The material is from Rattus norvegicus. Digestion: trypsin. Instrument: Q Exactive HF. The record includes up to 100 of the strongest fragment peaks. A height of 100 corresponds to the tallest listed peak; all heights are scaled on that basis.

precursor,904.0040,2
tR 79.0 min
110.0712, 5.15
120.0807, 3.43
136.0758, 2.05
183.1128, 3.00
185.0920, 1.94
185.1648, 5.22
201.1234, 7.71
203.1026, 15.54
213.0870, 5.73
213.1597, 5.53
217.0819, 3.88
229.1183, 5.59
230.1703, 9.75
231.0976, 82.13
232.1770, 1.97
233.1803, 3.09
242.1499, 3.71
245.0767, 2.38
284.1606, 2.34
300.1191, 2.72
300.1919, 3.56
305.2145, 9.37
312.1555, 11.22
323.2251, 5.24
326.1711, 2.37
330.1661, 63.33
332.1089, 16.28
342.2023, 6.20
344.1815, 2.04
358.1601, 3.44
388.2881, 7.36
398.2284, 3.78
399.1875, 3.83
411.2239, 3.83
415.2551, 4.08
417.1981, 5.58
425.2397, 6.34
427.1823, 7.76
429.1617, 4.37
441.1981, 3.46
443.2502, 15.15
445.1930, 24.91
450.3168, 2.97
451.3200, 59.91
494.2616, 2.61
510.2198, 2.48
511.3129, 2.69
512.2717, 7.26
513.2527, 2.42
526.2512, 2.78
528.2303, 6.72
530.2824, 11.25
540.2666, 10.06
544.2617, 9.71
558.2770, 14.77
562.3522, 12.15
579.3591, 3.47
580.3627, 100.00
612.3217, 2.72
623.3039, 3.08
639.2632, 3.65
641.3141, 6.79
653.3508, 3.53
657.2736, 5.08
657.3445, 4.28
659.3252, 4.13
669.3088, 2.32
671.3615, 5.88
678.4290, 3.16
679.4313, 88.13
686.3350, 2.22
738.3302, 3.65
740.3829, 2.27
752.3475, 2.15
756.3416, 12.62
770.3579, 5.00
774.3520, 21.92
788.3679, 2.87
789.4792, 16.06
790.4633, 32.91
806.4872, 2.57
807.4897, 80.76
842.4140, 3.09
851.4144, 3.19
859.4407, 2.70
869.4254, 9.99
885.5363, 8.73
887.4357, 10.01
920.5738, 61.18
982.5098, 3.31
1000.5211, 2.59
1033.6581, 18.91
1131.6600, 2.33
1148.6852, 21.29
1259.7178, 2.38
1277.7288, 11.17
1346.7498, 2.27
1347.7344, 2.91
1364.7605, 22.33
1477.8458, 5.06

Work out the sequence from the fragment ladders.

The precursor ion at m/z 904.0040 carries charge 2+, so its neutral mass is 1805.993 Da.

y ladder from the C-terminus, baseline water + proton = 19.018:
y1 451.3200: +432.3022 = K(+304.21)
y2 580.3627: +129.0427 = E
y3 679.4313: +99.0686 = V
y4 807.4897: +128.0584 = Q
y5 920.5738: +113.0841 = L/I
y6 1033.6581: +113.0843 = L/I
y7 1148.6852: +115.0271 = D
y8 1277.7288: +129.0436 = E
y9 1364.7605: +87.0317 = S
y10 1477.8458: +113.0853 = L/I
The last y ion falls 329.15 short of MH+, which corresponds to a gap of unknown composition

b ladder, starting at 1.007 for a proton, read from the N-terminus:
b2 231.0976: +230.0903 = possibly E + T, or M + V (order not shown)
b3 330.1661: +99.0685 = V
b4 443.2502: +113.0841 = L/I
b5 530.2824: +87.0322 = S
b6 659.3252: +129.0428 = E
b7 774.3520: +115.0268 = D
b8 887.4357: +113.0837 = L/I
b9 1000.5211: +113.0854 = L/I

Putting the steps together: (230.0903 Da)VLSEDLLQVEK(tmtpro). This is not a full sequence. Each L may be isoleucine.

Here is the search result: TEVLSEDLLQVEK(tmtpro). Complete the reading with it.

230.0903: TE, 230.090 by calculation
The peptide's calculated mass is 1805.995 Da.

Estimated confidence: 99%
Fragment matches: {"580.3627": "y2", "679.4313": "y3", "231.0976": "b2", "807.4897": "y4", "330.1661": "b3", "920.5738": "y5", "451.3200": "y1", "790.4633": "y4-NH3", "445.1930": "internal-LSED", "1364.7605": "y9", "774.3520": "b7", "1148.6852": "y7", "1033.6581": "y6", "332.1089": "internal-SED", "789.4792": "y4-H2O", "203.1026": "a2", "443.2502": "b4", "756.3416": "b7-H2O", "562.3522": "y2-H2O", "530.2824": "b5", "312.1555": "b3-H2O", "1277.7288": "y8", "887.4357": "b8", "869.4254": "b8-H2O", "305.2145": "cleaved tag", "201.1234": "internal-LS", "512.2717": "b5-H2O", "641.3141": "b6-H2O", "425.2397": "b4-H2O", "342.2023": "internal-EVL", "213.0870": "b2-H2O", "229.1183": "internal-EV", "213.1597": "internal-VL", "185.1648": "internal-VL-CO", "1477.8458": "y10", "659.3252": "b6", "415.2551": "a4", "217.0819": "internal-SE", "242.1499": "internal-LQ", "300.1919": "internal-VLS", "358.1601": "internal-EDL", "982.5098": "b9-H2O", "183.1128": "internal-LS-H2O", "1347.7344": "y9-NH3", "859.4407": "a8", "1000.5211": "b9", "245.0767": "internal-ED", "1259.7178": "y8-H2O", "1131.6600": "y7-NH3", "1346.7498": "y9-H2O"}